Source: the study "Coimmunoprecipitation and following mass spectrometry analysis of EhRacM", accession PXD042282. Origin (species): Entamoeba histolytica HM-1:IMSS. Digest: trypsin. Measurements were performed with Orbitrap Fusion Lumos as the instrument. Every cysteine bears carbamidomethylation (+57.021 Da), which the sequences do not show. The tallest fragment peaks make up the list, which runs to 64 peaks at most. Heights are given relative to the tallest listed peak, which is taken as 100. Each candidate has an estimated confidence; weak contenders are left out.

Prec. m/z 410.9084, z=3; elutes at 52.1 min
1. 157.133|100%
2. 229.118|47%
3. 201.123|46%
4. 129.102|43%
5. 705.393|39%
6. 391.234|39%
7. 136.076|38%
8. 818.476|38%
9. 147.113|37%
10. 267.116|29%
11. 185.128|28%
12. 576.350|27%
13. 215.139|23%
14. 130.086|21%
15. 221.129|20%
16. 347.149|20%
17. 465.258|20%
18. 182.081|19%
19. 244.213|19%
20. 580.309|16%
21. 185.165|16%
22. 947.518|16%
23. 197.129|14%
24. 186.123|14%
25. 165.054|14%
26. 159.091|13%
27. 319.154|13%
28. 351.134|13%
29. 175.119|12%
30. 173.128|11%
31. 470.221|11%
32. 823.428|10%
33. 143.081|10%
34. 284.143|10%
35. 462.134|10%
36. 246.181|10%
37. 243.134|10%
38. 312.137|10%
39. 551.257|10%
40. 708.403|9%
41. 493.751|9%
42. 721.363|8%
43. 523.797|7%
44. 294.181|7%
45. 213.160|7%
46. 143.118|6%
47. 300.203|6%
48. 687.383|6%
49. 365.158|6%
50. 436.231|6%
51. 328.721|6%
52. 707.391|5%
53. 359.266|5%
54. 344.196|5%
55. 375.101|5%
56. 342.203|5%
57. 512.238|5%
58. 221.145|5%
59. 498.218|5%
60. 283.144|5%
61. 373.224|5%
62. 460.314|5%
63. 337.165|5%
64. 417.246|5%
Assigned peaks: 157.133 [a2], 129.102 [y1-H2O], 705.393 [y6], 391.234 [y3], 818.476 [y7], 147.113 [y1], 185.128 [b2], 576.350 [y5], 130.086 [y1-NH3], 465.258 [y8-H2O^2], 947.518 [y8], 523.797 [y9^2], 294.181 [y2], 687.383 [y6-H2O], 344.196 [y6-H2O^2], 342.203 [int. LVE], 373.224 [y3-H2O]
Ranked matches:
1. ALVEIEGKPFK [confident, 99%]
Mods: none; Molecular formula: C58H95N13O16; Calculated monoisotopic mass: 1229.7020 Da; Matched intensity: 43%; Backbone bonds with an ion: 8 of 10; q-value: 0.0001; From protein: Pyrophosphate--fructose 6-phosphate 1-phosphotransferase (EHI_000730, C4LZC2); Protein positions: 494-504; Species: Entamoeba histolytica; Observed mass: 1229.703 Da; Residues the ladder does not order: A1-L2, G7-K8